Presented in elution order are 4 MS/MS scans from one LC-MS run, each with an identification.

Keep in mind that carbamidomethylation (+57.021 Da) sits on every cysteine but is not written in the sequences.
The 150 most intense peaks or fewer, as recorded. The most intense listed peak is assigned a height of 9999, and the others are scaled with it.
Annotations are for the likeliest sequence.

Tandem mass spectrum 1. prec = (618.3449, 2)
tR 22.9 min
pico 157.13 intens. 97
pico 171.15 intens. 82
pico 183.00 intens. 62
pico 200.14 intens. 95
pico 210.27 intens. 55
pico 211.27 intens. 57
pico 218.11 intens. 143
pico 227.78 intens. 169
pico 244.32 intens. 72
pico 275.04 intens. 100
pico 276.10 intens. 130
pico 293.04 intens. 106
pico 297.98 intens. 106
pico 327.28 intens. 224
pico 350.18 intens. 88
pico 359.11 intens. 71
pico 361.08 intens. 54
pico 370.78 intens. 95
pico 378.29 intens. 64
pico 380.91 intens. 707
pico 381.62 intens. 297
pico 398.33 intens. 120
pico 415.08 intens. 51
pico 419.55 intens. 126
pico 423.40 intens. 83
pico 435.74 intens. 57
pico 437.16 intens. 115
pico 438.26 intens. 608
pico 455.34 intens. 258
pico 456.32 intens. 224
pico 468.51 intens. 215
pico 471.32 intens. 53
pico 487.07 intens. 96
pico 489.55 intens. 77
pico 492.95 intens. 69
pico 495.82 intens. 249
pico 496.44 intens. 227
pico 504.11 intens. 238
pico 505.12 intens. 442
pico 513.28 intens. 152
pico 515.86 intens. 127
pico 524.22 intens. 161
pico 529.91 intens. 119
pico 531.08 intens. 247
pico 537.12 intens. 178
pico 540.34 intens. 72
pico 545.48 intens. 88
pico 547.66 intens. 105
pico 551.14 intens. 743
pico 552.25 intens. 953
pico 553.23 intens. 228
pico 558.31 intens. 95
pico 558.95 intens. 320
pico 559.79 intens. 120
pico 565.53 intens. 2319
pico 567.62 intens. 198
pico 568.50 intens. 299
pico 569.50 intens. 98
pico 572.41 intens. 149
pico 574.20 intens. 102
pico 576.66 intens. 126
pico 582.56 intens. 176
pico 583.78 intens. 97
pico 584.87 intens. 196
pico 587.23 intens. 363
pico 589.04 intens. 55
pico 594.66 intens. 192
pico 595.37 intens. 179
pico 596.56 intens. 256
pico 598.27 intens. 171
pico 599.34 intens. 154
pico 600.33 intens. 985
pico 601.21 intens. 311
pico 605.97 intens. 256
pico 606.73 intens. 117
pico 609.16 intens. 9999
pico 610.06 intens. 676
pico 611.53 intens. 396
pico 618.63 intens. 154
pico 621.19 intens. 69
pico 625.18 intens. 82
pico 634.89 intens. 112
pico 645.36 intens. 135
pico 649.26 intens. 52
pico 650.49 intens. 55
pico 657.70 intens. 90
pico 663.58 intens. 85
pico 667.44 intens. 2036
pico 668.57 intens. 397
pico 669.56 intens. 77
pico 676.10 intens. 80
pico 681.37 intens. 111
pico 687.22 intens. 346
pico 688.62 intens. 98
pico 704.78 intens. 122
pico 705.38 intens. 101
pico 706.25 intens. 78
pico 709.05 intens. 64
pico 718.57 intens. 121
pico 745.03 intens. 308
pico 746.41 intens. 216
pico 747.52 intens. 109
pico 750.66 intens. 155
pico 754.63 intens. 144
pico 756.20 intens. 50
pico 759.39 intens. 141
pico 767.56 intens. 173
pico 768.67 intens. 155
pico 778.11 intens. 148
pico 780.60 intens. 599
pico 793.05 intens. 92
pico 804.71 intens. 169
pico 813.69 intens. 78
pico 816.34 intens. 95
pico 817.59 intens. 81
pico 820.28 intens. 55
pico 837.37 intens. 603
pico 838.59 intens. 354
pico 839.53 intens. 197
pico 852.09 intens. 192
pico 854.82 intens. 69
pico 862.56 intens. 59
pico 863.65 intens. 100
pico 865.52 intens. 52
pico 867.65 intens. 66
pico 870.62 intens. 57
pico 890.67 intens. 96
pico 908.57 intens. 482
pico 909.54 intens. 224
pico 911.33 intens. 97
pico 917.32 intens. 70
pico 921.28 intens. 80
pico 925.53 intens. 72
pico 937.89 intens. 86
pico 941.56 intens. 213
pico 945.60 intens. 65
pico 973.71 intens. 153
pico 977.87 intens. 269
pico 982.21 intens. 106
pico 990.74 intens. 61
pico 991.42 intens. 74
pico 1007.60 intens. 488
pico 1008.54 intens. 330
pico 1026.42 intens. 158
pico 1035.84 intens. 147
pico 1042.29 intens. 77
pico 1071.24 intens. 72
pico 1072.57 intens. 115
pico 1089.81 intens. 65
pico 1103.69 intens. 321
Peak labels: 468.51 [y4], 596.56 [y5], 667.44 [y6], 780.60 [y7], 908.57 [y9], 1007.60 [y10], 327.28 [b3], 455.34 [b5], 568.50 [b6], 438.26 [b5-NH3], 611.53 [a7], 609.16 [p-H2O^2], 569.50 [b6 isotope], 668.57 [y6 isotope], 909.54 [y9 isotope], 1008.54 [y10 isotope]
Putative IDs:
#1 QVVAGIAQSYAK as its M+1 isotope	0.99

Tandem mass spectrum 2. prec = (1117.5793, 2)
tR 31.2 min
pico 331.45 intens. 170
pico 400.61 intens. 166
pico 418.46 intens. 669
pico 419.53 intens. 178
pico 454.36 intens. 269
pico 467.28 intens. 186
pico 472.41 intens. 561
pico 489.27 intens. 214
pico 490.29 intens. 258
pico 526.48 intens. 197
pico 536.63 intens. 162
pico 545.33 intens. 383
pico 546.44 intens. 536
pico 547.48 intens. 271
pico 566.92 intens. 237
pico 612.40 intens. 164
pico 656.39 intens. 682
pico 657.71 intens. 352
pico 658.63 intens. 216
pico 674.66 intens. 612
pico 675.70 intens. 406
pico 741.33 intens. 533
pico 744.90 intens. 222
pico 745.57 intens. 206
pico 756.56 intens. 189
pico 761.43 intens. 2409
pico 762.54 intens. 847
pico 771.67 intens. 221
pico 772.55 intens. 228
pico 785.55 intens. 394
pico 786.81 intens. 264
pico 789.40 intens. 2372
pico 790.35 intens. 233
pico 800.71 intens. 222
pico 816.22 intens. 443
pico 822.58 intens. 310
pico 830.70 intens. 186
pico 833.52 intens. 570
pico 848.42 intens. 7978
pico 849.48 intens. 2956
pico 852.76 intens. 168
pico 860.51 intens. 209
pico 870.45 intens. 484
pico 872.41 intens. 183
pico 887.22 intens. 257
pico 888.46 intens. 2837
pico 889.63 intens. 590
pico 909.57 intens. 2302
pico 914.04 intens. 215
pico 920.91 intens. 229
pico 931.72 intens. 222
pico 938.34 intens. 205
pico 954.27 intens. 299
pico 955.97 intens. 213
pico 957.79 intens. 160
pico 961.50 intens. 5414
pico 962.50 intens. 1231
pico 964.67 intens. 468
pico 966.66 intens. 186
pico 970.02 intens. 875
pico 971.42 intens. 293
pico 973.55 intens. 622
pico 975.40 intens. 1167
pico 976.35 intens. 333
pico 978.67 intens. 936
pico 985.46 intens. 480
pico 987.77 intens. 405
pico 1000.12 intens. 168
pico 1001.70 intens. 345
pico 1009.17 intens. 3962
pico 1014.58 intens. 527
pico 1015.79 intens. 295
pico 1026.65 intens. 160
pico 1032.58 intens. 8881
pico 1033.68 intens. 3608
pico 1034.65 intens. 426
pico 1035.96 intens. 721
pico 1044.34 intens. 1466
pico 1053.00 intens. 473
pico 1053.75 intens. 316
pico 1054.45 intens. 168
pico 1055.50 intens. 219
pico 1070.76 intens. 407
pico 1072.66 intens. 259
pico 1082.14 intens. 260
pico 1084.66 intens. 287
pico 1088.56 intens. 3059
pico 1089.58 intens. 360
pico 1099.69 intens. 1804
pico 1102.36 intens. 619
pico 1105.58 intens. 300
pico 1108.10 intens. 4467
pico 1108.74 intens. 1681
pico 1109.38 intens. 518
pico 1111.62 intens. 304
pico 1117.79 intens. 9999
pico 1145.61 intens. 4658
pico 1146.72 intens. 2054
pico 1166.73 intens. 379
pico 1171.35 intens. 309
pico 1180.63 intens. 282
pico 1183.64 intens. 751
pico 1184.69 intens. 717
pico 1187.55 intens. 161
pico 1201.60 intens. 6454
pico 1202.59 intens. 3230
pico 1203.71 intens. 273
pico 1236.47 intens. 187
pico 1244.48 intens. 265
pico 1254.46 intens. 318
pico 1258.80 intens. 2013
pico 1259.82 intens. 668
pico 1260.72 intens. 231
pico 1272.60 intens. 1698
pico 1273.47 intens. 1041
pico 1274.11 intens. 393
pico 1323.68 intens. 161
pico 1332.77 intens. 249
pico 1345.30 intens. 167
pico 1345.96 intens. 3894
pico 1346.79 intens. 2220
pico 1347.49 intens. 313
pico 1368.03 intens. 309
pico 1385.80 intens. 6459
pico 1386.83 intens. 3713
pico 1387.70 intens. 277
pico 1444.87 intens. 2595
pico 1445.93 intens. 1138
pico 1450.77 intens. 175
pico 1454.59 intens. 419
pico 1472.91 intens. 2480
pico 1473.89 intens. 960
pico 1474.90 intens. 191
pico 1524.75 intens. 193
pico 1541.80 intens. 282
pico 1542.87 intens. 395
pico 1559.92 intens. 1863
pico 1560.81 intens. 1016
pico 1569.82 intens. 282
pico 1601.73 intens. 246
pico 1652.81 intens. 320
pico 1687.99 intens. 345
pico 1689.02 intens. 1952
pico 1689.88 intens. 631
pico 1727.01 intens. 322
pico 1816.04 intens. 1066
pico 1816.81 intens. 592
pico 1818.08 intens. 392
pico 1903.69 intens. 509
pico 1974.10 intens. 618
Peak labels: 418.46 [y4], 489.27 [y5], 546.44 [y6], 761.43 [y8], 848.42 [y9], 961.50 [y10], 1032.58 [y11], 1145.61 [y12], 1258.80 [y13], 1345.96 [y14], 1444.87 [y15], 1559.92 [y16], 1689.02 [y17], 973.55 [y19^2], 1009.17 [y20^2], 545.33 [b5], 789.40 [b7], 888.46 [b8], 975.40 [b9], 1088.56 [b10], 1201.60 [b11], 1272.60 [b12], 1385.80 [b13], 1472.91 [b14], 1687.99 [b16], 1816.04 [b18], 1974.10 [b20], 1044.34 [b21^2], 472.41 [y5-NH3], 1014.58 [y11-H2O], 870.45 [b8-H2O], 1183.64 [b11-H2O], 978.67 [b20-H2O^2], 860.51 [a8], 1108.10 [p-H2O^2], 419.53 [y4 isotope], 762.54 [y8 isotope], 790.35 [b7 isotope], 849.48 [y9 isotope], 889.63 [b8 isotope], 962.50 [y10 isotope], 976.35 [b9 isotope], 1033.68 [y11 isotope], 1089.58 [b10 isotope], 1146.72 [y12 isotope], 1202.59 [b11 isotope], 1259.82 [y13 isotope], 1273.47 [b12 isotope], 1346.79 [y14 isotope], 1386.83 [b13 isotope], 1445.93 [y15 isotope], 1473.89 [b14 isotope], 1560.81 [y16 isotope], 1689.88 [y17 isotope]
Putative IDs:
#1 SEAEKEDVSLIAISSQGASAIK as its M+1 isotope	0.99

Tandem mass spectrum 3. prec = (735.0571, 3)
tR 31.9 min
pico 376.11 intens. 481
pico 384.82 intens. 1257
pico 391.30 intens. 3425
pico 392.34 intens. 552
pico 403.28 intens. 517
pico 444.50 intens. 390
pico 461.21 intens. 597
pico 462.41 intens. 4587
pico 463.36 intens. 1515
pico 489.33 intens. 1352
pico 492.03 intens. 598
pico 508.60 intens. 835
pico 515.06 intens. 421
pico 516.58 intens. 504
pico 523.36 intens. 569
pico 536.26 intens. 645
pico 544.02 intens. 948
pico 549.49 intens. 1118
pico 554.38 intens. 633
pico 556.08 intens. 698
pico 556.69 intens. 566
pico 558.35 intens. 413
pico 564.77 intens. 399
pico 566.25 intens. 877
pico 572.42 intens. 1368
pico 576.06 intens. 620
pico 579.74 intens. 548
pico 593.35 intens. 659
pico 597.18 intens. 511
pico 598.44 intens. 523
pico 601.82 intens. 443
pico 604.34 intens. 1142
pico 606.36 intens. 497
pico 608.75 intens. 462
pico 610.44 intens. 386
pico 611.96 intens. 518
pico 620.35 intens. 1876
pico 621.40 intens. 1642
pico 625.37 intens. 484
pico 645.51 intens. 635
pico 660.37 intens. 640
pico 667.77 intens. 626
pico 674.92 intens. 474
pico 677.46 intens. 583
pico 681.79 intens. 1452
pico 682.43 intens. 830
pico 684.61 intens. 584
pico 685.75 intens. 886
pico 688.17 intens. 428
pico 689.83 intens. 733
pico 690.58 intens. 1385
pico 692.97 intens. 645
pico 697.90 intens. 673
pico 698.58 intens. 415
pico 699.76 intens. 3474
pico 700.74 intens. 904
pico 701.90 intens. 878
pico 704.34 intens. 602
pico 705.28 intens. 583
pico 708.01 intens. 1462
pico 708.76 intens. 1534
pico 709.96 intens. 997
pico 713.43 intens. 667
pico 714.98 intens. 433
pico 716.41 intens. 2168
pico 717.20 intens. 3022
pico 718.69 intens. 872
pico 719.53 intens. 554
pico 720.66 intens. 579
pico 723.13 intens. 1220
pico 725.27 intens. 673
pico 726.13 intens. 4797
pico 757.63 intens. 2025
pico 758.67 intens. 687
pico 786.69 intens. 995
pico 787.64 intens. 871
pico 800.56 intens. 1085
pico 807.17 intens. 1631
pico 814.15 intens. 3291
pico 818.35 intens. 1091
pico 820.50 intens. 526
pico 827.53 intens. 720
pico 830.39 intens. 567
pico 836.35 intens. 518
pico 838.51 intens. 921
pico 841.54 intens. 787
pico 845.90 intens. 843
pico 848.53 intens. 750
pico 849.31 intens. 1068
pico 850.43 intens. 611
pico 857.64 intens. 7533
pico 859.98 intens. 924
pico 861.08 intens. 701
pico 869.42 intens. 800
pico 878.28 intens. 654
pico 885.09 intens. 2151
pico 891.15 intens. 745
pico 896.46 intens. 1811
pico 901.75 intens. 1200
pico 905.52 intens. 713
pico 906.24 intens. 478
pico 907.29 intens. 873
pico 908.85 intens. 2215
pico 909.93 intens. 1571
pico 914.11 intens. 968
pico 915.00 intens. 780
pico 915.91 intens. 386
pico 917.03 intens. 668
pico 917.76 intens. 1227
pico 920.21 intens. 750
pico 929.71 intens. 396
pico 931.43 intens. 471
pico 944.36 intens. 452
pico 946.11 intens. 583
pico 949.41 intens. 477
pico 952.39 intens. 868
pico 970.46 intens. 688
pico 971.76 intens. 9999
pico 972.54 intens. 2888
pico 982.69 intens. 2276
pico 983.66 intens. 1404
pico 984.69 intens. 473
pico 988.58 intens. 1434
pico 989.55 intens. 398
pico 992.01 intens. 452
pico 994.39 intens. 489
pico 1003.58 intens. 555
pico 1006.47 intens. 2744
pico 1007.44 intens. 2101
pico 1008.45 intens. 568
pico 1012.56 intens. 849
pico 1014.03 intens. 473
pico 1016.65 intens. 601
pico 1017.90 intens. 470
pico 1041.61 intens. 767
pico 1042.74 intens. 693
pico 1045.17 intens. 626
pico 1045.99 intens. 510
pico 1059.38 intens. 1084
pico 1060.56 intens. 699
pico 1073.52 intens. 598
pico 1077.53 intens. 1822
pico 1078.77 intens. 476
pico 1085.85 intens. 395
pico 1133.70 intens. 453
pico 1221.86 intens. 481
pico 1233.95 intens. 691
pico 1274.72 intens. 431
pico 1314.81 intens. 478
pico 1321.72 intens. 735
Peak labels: 572.42 [y6], 982.69 [y10], 462.41 [y13^3], 757.63 [y14^2], 814.15 [y15^2], 857.64 [y16^2], 914.11 [y17^2], 971.76 [y18^2], 376.11 [b3], 489.33 [b4], 818.35 [b7], 708.76 [b12^2], 699.76 [b12-H2O^2], 983.66 [y10 isotope]
Putative IDs:
#1 LM(ox)DLSLECNKPVTLGITGPK as its M+1 isotope	0.99

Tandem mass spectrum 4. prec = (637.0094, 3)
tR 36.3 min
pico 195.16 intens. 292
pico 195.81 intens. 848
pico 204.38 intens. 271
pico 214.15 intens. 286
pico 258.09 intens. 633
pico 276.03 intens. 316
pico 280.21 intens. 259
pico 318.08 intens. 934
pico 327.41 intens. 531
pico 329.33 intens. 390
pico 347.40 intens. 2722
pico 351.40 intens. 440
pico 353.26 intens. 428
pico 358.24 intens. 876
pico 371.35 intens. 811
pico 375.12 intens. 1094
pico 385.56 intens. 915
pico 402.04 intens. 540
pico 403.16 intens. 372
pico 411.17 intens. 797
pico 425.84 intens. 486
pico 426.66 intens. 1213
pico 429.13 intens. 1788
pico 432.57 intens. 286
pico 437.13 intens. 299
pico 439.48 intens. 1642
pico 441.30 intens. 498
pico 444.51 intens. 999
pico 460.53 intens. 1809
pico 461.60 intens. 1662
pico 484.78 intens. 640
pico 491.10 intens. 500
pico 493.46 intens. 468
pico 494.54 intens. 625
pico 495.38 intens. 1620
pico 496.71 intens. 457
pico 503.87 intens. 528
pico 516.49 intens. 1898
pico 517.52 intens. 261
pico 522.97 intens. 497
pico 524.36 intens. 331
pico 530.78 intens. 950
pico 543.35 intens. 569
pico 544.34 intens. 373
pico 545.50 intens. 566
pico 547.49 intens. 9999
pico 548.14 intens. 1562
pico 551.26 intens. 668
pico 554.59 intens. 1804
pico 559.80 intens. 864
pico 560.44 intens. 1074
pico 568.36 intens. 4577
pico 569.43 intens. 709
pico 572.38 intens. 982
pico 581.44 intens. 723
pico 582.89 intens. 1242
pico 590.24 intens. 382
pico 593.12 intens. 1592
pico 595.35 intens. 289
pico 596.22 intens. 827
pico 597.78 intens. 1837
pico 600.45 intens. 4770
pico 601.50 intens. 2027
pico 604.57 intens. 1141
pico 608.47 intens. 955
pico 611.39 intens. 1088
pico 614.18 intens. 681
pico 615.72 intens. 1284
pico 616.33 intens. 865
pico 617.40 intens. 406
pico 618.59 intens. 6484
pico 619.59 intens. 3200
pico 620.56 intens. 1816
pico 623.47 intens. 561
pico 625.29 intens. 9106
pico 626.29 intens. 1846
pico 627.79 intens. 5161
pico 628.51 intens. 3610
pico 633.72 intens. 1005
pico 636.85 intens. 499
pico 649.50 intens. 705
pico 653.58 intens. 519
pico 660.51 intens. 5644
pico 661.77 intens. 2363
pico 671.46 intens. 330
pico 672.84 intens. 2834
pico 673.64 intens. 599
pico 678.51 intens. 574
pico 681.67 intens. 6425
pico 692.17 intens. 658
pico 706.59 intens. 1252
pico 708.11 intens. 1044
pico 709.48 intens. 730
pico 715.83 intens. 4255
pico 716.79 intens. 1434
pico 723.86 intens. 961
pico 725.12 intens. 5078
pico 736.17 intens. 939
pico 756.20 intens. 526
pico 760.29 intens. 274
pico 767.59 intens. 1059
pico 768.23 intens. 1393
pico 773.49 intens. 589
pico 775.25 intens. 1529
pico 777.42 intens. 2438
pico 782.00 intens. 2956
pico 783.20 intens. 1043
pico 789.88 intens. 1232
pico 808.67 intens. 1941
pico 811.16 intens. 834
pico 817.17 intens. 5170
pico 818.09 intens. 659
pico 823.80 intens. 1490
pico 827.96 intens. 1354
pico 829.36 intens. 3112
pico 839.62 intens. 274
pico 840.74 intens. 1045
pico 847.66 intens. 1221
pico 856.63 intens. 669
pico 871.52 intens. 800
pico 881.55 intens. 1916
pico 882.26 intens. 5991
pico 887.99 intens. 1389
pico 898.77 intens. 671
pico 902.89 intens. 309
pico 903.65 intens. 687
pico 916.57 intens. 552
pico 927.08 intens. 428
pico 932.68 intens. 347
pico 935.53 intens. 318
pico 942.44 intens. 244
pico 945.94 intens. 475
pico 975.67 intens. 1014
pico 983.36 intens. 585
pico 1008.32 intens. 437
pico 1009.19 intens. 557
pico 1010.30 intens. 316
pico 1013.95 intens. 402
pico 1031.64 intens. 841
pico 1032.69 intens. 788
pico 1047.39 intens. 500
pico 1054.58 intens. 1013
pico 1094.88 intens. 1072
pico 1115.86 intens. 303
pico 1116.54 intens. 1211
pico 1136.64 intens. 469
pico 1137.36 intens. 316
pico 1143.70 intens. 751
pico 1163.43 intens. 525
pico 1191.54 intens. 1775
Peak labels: 347.40 [y3], 460.53 [y4], 547.49 [y5], 660.51 [y6], 1031.64 [y9], 516.49 [y9^2], 600.45 [y11^2], 829.36 [y16^2], 595.35 [b6], 709.48 [b7], 568.36 [b11^2], 625.29 [b12^2], 681.67 [b13^2], 725.12 [b14^2], 817.17 [b16^2], 881.55 [b17^2], 329.33 [y3-H2O], 439.48 [b9^2 or b4]
Putative IDs:
#1 IHTSVGNPAEEIISLAEK as its M+1 isotope	0.98

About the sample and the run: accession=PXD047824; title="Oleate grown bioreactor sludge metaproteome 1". The sample: organism: bioreactor sludge microbial community; material: anaerobic bioreactor sludge; treatment: oleate (C18:1); medium: oleate; extract: SDS-PAGE gel fraction, trypsin digest; method: nanoLC-MS/MS, LTQ-Orbitrap. Protein digestion was performed with trypsin. Peptide fragmentation: CID. Fragment m/z values are accurate only to about 0.5.